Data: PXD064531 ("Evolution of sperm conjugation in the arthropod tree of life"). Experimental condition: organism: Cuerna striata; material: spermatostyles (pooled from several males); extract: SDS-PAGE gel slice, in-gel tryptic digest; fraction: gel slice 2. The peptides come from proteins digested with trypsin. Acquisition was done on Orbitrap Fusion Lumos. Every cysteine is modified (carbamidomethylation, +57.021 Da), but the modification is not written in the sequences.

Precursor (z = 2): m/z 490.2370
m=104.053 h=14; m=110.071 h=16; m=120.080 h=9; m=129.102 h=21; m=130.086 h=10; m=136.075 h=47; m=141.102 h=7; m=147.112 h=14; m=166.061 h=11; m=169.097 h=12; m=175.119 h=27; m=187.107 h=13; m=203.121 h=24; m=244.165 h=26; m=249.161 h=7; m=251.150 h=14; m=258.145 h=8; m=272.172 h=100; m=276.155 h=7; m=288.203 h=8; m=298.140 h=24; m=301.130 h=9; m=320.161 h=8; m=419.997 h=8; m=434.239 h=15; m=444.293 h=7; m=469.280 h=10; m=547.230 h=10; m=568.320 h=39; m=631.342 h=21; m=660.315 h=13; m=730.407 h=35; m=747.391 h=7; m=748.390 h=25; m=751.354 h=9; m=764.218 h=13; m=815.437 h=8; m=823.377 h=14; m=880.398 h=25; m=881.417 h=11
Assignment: VGYLCDPR [99%]
Calculated monoisotopic mass: 978.4593 Da | Precursor mass error: +0.1 ppm | Explained intensity: 38% | Backbone bonds with an ion: 6 of 7 | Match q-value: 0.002 | Protein: Uncharacterized protein (g.18062, A0A1B6FCF1) | Residues: 990-997 | Neutral mass: 978.459 Da | Order taken from the database: C5-D6
Identified fragments:
m=104.053 h=14 "?"; m=110.071 h=16 "?"; m=120.080 h=9 "?"; m=129.102 h=21 "a2"; m=130.086 h=10 "?"; m=136.075 h=47 "Imm-Y"; m=141.102 h=7 "?"; m=147.112 h=14 "?"; m=166.061 h=11 "?"; m=169.097 h=12 "?"; m=175.119 h=27 "y1"; m=187.107 h=13 "?"; m=203.121 h=24 "?"; m=244.165 h=26 "?"; m=249.161 h=7 "?"; m=251.150 h=14 "?"; m=258.145 h=8 "?"; m=272.172 h=100 "y2"; m=276.155 h=7 "?"; m=288.203 h=8 "?"; m=298.140 h=24 "?"; m=301.130 h=9 "?"; m=320.161 h=8 "b3"; m=419.997 h=8 "?"; m=434.239 h=15 "?"; m=444.293 h=7 "?"; m=469.280 h=10 "?"; m=547.230 h=10 "y4"; m=568.320 h=39 "?"; m=631.342 h=21 "?"; m=660.315 h=13 "y5"; m=730.407 h=35 "?"; m=747.391 h=7 "?"; m=748.390 h=25 "?"; m=751.354 h=9 "?"; m=764.218 h=13 "?"; m=815.437 h=8 "?"; m=823.377 h=14 "y6"; m=880.398 h=25 "y7"; m=881.417 h=11 "?"